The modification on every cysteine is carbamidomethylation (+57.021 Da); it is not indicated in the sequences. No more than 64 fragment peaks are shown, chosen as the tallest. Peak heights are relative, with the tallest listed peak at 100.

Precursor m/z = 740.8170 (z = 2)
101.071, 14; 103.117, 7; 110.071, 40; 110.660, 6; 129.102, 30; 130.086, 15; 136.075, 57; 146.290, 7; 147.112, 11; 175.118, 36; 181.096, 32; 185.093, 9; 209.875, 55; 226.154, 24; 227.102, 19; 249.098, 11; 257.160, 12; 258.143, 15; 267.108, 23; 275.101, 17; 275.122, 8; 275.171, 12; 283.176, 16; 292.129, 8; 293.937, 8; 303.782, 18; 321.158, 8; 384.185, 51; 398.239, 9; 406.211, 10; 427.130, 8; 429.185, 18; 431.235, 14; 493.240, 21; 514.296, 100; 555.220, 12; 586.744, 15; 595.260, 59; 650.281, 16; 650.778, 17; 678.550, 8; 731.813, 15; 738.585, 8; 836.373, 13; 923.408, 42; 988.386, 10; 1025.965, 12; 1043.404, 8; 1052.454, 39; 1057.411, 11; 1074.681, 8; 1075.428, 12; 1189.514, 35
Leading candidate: YQHESDLDSMQK [near certain]
Elemental formula: C61H93N17O24S
Monoisotopic mass: 1479.6300 Da
Protein match: Tropomyosin-2-like (LOC116295717, A0A6P8I3W1)
Location: 45-56
Observed mass: 1479.619 Da
Specificity: one end was not made by the enzyme
Residues the ladder does not order: Y1-Q2, D6-D8
Assignments: {"imm Q": 101.071, "imm H": 110.071, "y1-H2O": 129.102, "y1-NH3": 130.086, "imm Y": 136.075, "y1": 147.112, "int HE-H2O": 249.098, "y2-H2O": 257.160, "y2-NH3": 258.143, "int HE": 267.108, "b2-NH3": 275.101, "y2": 275.171, "b2": 292.129, "y3": 406.211, "b3": 429.185, "y4": 493.240, "y10-NH3++": 586.744, "y10++": 595.260, "y11-H2O++": 650.281, "y11-NH3++": 650.778, "p-H2O++": 731.813, "y7": 836.373, "y8": 923.408, "y9": 1052.454, "b9-H2O": 1057.411, "b9": 1075.428, "y10": 1189.514}

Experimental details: The sample analysed here came from Actinia fragacea. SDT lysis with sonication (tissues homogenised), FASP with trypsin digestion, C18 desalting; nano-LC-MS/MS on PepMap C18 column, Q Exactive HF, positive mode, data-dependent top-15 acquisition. Conditions of this sample: extract: SDT buffer protein extract, trypsin digest. Protein cleavage by trypsin. Instrument and fragmentation method: Q Exactive HF, HCD.